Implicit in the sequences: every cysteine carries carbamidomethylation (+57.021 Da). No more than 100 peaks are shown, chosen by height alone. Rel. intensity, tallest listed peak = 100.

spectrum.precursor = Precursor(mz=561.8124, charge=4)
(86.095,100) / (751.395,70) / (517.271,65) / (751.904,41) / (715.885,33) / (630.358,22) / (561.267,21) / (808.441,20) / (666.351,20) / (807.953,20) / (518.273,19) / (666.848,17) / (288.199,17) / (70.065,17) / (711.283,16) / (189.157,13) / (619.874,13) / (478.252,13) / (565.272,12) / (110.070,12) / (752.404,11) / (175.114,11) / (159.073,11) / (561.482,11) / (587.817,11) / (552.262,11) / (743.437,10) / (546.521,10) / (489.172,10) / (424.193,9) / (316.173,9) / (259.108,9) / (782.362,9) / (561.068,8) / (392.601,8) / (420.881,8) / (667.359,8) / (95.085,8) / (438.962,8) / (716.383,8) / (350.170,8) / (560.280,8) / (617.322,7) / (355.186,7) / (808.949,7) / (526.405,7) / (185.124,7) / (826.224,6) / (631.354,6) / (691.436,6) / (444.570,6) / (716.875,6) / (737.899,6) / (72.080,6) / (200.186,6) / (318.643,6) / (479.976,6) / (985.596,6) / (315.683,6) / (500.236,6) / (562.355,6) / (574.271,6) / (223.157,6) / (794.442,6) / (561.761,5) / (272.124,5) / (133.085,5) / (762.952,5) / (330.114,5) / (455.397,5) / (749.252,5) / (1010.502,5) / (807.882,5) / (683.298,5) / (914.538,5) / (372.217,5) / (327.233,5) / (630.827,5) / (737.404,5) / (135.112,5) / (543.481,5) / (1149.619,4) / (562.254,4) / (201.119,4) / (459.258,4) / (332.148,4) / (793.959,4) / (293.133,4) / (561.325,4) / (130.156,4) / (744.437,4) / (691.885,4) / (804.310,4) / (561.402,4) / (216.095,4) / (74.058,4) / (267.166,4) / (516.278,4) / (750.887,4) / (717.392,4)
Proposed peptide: SAGHAQFTPLHLAVALINDLR
Chance of being right: 0.99
Chemical formula: C101H162N30O28; Mass error: +1.3 ppm; Share of listed intensity explained: 52%; Cleavages seen: 14 of 20; Termini: one end was not made by the enzyme
What each peak is:
* 288.199 = y2 +LR
* 517.271 = y4 +ND
* 630.358 = y5 +I
* 315.683 = y5 2+
* 743.437 = y6 +L
* 372.217 = y6 2+
* 631.354 = y17 3+
* 159.073 = b2 +SA
* 216.095 = b3 +G
* 424.193 = b5 +HA
* 552.262 = b6 +Q
* 350.170 = b7 2+ +F
* 1010.502 = b10 +TPL
* 630.827 = b12 2+ +HL
* 420.881 = b12 3+
* 666.351 = b13 2+ +A
* 444.570 = b13 3+
* 715.885 = b14 2+ +V
* 751.395 = b15 2+ +A
* 807.953 = b16 2+ +L
* 500.236 = y4-NH3
* 782.362 = b8-H2O
* 565.272 = b11-H2O 2+
* 459.258 = FTPL internal
* 70.065 = imm P
* 72.080 = imm V
* 86.095 = imm L/I
* 110.070 = imm H
* 518.273 = y4 iso1
* 666.848 = b13 2+ iso1
* 716.383 = b14 2+ iso1
* 744.437 = y6 iso1

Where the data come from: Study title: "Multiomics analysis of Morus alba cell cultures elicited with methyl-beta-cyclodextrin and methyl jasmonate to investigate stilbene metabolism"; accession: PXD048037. Organism: Morus alba. Recorded for this sample: material: suspension culture cells; extract: total protein, phenol extraction, tryptic digest. Digested with trypsin. The spectra come from 6550 iFunnel Q-TOF LC/MS, and fragmentation was by CID.